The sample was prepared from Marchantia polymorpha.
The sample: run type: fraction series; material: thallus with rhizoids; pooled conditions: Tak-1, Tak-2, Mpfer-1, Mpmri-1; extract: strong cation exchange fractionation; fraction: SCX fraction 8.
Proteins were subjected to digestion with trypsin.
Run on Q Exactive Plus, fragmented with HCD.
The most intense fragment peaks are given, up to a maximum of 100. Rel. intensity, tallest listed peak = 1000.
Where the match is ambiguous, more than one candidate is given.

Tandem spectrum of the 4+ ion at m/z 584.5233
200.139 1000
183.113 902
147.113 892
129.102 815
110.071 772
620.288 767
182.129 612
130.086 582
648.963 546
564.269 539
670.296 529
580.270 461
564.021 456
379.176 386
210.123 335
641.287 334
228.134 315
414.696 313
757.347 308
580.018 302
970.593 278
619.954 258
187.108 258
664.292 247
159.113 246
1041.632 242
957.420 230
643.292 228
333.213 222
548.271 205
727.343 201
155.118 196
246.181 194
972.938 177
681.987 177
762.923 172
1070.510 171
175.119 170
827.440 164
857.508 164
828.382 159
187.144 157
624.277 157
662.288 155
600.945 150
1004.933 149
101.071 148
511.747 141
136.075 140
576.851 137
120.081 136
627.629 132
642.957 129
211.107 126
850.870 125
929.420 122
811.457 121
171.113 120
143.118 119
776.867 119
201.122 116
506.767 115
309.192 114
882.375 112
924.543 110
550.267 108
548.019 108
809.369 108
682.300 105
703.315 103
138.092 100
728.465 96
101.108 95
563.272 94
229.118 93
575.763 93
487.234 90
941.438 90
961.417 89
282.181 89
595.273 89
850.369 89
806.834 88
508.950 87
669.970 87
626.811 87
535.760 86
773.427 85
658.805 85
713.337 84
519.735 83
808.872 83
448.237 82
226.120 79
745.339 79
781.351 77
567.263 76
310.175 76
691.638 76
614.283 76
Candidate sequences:
1) QVVSGTM[Oxidation]YHM[Oxidation]VIEAHGDDSVK [very strong, 99%]
Elemental formula: C98H155N27O35S2; Monoisotopic mass: 2334.0620 Da; Error: +0.9 ppm; Explained intensity: 56%; Backbone bonds with an ion: 16 of 20; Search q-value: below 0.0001; Precursor neutral mass: 2334.064 Da
Interpreted peaks: 101.071 a1; 101.108 imm K; 110.071 imm H; 129.102 y1-H2O; 130.086 y1-NH3; 136.075 imm Y; 147.113 y1; 159.113 internal VS-CO; 187.108 internal VS; 200.139 a2; 210.123 b2-H2O; 211.107 b2-NH3; 228.134 b2; 246.181 y2; 309.192 b3-H2O; 310.175 b3-NH3; 333.213 y3; 379.176 y7²⁺; 414.696 y8²⁺; 448.237 y4; 535.760 y10²⁺; 563.272 y5; 580.018 precursor-H2O⁴⁺; 580.270 precursor-NH3⁴⁺; 620.288 y6; 624.277 b11-H2O²⁺; 626.811 y12-CH4SO²⁺; 641.287 y17³⁺; 658.805 y12²⁺; 670.296 y18³⁺; 703.315 y19³⁺; 727.343 y13²⁺; 745.339 b13-H2O²⁺; 757.347 y7; 776.867 y14-CH4SO²⁺; 781.351 b14-NH3²⁺; 808.872 y14²⁺; 809.369 y14²⁺ 13C; 828.382 y8; 929.420 y17-CH4SO²⁺; 957.420 y9; 961.417 y17²⁺; 972.938 y18-CH4SO²⁺; 1004.933 y18²⁺; 1070.510 y10
Likely interfering peptide: KALEAGQILVK (2+), giving 728.465 y7; 857.508 y8; 970.593 y9; 1041.632 y10